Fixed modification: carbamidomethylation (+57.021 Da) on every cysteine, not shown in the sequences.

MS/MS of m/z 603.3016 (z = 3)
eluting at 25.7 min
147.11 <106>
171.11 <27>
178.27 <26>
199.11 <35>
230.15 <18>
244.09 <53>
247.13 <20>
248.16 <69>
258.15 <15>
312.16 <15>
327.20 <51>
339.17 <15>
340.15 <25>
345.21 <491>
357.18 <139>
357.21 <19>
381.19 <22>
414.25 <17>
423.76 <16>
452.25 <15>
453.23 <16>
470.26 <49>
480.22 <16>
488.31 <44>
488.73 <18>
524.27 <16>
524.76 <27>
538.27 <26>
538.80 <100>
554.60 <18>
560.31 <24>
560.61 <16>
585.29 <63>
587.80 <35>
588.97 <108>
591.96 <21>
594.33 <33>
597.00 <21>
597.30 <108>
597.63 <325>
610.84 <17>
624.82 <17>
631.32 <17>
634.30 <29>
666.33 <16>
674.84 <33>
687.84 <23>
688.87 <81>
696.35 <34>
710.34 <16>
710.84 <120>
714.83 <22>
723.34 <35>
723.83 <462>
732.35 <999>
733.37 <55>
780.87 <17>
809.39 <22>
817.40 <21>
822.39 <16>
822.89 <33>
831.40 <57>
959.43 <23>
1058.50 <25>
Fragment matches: 147.11 y1 | 248.16 y2 | 345.21 y3 | 634.30 y6 | 733.37 y7 | 524.27 y10++ | 381.19 b5++ | 488.73 b7++ | 538.27 b8++ | 587.80 b9++ | 631.32 b10++ | 674.84 b11++ | 732.35 b12++ | 780.87 b13++ | 831.40 b14++ | 230.15 y2-H2O | 327.20 y3-H2O | 959.43 b7-NH3 | 480.22 b7-NH3++ | 1058.50 b8-NH3 | 666.33 b11-NH3++ | 723.34 b12-H2O++ | 723.83 b12-NH3++ | 822.39 b14-H2O++ | 822.89 b14-NH3++ | 597.30 precursor-H2O+++ | 597.63 precursor-NH3+++ | 171.11 internal-PT-CO | 199.11 internal-PT | 244.09 internal-EN
Plausible peptides:
- [Carbamyl]-RFREENTVVSSDPTK | 60%
- something else | 40%
Measured neutral mass: 1806.883 Da

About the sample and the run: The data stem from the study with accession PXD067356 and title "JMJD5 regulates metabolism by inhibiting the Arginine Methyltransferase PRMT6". The study covers Homo sapiens and Mus musculus. The sample: genotype: JMJD5 catalytically dead mutant. Proteolysis: trypsin. Setup: Orbitrap Fusion Lumos, HCD.